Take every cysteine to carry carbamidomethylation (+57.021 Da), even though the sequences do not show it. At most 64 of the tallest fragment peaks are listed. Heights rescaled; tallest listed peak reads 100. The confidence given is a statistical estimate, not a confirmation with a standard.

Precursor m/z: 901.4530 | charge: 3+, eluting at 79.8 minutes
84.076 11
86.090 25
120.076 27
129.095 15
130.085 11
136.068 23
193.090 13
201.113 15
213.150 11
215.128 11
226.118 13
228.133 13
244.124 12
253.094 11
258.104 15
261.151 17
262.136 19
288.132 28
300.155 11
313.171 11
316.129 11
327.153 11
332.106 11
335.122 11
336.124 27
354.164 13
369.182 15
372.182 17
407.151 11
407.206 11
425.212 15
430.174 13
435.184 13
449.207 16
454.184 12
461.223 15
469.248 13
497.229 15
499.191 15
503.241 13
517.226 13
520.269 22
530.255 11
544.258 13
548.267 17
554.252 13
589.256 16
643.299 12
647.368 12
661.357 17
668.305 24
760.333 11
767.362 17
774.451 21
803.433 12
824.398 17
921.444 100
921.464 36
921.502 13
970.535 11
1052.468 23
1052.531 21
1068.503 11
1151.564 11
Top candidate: GYDVLLLSDEIDAFVMPGVNEYDK
Assignment confidence: 0.90
Formula: C122H184N26O41S
Explained intensity: 36%
Bond coverage: 14 of 23
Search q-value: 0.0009
Source protein: Chaperone protein HtpG (htpG, P56116)
Protein positions: 455-478
Species: Helicobacter pylori
Residues the ladder does not order: G1-D3, S8-F14, D23-K24
Assigned peaks: {"y8": 921.44, "b3": 336.12, "y5": 668.31, "y9": 1052.47, "b7": 774.45, "y2": 262.14, "y7": 824.40, "b5": 548.27, "b6": 661.36, "y6": 767.36, "y8++": 461.22, "y3": 425.21, "b4": 435.18, "y4": 554.25, "y10": 1151.56, "y1-NH3": 130.09, "b5-H2O": 530.26, "IDA internal": 300.16}

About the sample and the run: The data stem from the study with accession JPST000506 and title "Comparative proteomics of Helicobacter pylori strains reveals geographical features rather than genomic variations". Recorded for this sample: organism: Helicobacter pylori. Digestion protease: trypsin.